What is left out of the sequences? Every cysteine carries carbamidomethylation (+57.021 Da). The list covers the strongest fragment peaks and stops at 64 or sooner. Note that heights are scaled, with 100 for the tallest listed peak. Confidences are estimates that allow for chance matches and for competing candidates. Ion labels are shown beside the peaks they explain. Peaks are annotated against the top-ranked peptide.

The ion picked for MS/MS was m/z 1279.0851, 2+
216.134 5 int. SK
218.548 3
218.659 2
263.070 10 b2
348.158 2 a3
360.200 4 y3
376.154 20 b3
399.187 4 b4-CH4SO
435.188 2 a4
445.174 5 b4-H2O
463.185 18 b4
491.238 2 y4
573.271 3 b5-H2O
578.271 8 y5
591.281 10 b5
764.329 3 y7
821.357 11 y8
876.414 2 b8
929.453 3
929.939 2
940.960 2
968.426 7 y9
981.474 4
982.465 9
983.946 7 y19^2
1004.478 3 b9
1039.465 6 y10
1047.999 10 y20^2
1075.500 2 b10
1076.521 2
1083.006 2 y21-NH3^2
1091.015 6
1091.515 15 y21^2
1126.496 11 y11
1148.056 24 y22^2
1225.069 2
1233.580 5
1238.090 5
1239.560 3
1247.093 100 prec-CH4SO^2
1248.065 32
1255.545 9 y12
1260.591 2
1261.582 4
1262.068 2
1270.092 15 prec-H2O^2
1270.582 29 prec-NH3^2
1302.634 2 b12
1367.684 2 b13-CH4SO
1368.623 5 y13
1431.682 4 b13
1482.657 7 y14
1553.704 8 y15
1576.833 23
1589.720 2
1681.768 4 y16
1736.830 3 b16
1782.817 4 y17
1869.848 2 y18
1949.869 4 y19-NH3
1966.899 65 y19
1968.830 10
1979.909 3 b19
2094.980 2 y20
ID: M[Oxidation]DLSKPSTQANLESAFGGESMANR
Confidence: 0.99
Runners-up: nothing close
Chemical formula: C104H169N31O40S2; Explained intensity: 78%; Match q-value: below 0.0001; Measured neutral mass: 2556.156 Da

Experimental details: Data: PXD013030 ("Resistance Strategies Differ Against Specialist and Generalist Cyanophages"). Conditions of this sample: organism: Synechococcus; treatment: cyanophage infection. The peptides come from proteins digested with trypsin. MS instrument: Q Exactive | fragmentation: HCD.